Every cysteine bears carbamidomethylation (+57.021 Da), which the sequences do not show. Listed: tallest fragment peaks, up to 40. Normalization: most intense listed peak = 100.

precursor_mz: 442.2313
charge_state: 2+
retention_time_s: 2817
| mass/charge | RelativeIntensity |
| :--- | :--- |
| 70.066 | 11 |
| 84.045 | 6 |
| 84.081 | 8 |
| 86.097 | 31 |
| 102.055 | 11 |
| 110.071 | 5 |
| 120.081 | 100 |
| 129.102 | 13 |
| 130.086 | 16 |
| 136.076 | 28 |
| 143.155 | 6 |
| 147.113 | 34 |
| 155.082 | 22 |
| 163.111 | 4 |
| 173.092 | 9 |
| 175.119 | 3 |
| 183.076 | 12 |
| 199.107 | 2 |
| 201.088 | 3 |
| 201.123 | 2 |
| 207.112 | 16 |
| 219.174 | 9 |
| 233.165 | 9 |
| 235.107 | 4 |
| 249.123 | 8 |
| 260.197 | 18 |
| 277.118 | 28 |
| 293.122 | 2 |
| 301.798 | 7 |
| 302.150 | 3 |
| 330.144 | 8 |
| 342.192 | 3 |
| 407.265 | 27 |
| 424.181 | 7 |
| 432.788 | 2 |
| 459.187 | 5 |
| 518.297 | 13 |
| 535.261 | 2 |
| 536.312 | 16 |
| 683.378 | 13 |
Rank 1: EAFEFIK
ID confidence: 99%
Molecular formula: C43H62N8O12 | Matched intensity: 72% | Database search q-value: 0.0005 | Species: Sordaria macrospora | Order not fixed by the main ion series: E1-A2
What each peak is: 147.113 y1; 260.197 y2; 407.265 y3; 536.312 y4; 683.378 y5; 342.192 y5++; 201.088 b2; 129.102 y1-H2O; 130.086 y1-NH3; 518.297 y4-H2O; 183.076 b2-H2O; 330.144 b3-H2O; 459.187 b4-H2O; 102.055 a1; 173.092 a2; 249.123 FE-CO internal; 277.118 FE internal; 84.045 imm E-H2O; 84.081 imm K-NH3; 86.097 imm L/I; 120.081 imm F

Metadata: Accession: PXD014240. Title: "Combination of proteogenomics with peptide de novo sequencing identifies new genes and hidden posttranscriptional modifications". The sample material stems from Sordaria macrospora. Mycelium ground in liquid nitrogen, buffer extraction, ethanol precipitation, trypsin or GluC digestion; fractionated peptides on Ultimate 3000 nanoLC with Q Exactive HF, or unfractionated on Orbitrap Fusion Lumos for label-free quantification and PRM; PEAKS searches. Conditions of this sample: strain: R19027 (wild type); genotype: wild type; genome: PRJNA391581; material: mycelium; time: 7 days; medium: BMM liquid medium; method: trypsin digestion, pH 8. Proteins were subjected to digestion with trypsin.